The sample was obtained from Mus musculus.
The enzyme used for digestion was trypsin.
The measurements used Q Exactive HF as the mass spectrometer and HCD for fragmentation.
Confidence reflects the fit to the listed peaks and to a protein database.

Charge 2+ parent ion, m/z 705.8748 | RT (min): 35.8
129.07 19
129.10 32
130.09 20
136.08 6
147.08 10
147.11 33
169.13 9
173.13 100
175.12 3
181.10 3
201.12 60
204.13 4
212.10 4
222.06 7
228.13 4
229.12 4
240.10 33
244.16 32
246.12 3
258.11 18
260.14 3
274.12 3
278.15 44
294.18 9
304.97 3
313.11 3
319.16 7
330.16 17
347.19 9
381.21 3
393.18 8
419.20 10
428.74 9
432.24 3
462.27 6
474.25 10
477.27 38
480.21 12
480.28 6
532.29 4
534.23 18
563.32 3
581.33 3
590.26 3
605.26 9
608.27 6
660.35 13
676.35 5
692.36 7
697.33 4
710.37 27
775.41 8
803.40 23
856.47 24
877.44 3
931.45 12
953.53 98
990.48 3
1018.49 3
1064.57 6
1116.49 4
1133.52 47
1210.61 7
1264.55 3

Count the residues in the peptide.
Peptide length = 13 residues.

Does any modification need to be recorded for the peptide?
No, there is none to report.

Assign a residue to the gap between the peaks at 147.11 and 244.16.
They sit 97.05 apart, and that matches proline (P) (residue mass 97.05).

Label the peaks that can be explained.
129.10 (y1-H2O), 130.09 (y1-NH3), 147.11 (y1), 173.13 (a2), 201.12 (b2), 229.12 (internal VE), 240.10 (internal EQ-H2O), 244.16 (y2), 258.11 (internal EQ), 294.18 (internal PPV), 330.16 (b3), 381.21 (internal PPVS), 428.74 (y8++), 474.25 (y4), 477.27 (y9++), 480.28 (internal PPVSV), 532.29 (y10-H2O++), 581.33 (internal PPVSVT), 660.35 (y6), 856.47 (y8), 953.53 (y9)

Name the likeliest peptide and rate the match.
TVEQPPVSVTEPK, 99%
Probable co-eluting peptide: RFDDAVVQSDMK (2+, m/z 705.83): 278.15 (y2), 393.18 (y3), 419.20 (b3), 480.21 (y4), 534.23 (b4), 605.26 (b5), 608.27 (y5), 803.40 (b7), 877.44 (y8), 1018.49 (b9), 1133.52 (b10), 1264.55 (b11)